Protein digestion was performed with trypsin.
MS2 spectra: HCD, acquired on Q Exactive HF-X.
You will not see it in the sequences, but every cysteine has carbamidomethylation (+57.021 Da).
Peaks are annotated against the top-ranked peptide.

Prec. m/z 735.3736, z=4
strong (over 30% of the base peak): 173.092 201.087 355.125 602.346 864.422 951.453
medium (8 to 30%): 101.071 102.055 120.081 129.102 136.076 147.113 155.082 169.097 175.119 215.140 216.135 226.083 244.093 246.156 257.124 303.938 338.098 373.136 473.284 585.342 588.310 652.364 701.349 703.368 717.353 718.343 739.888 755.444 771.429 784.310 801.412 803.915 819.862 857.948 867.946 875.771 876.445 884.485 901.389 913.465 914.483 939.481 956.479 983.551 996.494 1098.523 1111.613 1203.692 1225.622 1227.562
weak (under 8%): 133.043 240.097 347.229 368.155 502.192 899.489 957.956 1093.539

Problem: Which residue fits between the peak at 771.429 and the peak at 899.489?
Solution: The spacing comes out at 128.060. That corresponds to glutamine (Q), residue mass 128.059.

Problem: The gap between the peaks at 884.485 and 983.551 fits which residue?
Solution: For a gap of 99.066, the match is valine (V), with residue mass 99.068.

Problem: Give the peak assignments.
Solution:
* 201.087 = b2+
* 173.092 = a2+
* 884.485 = y8+
* 102.055 = immonium E
* 876.445 = y15++
* 129.102 = y1-H2O+
* 755.444 = y7+
* 983.551 = y9+
* 956.479 = y16++
* 867.946 = y15-NH3++
* 101.071 = immonium Q
* 739.888 = y13-NH3++
* 913.465 = y23+++
* 803.915 = y14-NH3++
* 1111.613 = y10+
* 875.771 = y22+++
* 585.342 = y5+
* 147.113 = y1+
* 771.429 = b7+
* 899.489 = b8+
* 133.043 = immonium C(cam)
* 347.229 = y3+

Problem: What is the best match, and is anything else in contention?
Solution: {"AEISKLEQQCQQQQQQVEGLTHSLK": "99%"}
Looks chimeric with: ENEFSFEDNAIR (2+), giving y1+ 175.119, b2+ 244.093, b3+ 373.136, y4+ 473.284, y5+ 588.310, y6+ 717.353, y7+ 864.422, y8+ 951.453, y9+ 1098.523, y10+ 1227.562